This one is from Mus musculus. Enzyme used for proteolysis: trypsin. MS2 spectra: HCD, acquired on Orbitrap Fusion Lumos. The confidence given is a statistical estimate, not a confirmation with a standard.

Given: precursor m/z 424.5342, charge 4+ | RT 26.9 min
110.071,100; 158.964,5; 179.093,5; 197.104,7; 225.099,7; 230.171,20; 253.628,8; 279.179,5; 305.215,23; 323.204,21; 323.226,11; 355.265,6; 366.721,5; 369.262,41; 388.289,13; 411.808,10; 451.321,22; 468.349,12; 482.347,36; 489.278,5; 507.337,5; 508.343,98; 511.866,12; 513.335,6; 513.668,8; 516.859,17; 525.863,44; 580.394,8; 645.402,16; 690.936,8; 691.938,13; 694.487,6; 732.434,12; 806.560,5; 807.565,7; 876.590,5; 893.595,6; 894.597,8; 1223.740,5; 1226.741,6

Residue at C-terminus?
The residue is lysine (K).

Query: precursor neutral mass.
A neutral mass of 1694.108 Da follows from (m/z − 1.00728) × 4.

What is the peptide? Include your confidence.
{"(tmtpro)-K(tmtpro)LLSHGK(tmtpro)": "99%"}

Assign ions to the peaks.
imm(H) 110.071
int SH-CO 197.104
int SH 225.099
tag ion 305.215
y3++ 323.204
y4++ 366.721
b1++ 369.262
y1 451.321
b3++ 482.347
y2 508.343
b4-H2O++ 516.859
b4++ 525.863
y3 645.402
y4 732.434

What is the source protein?
Large ribosomal subunit protein eL6 (Rpl6, P47911), residues 132 to 138.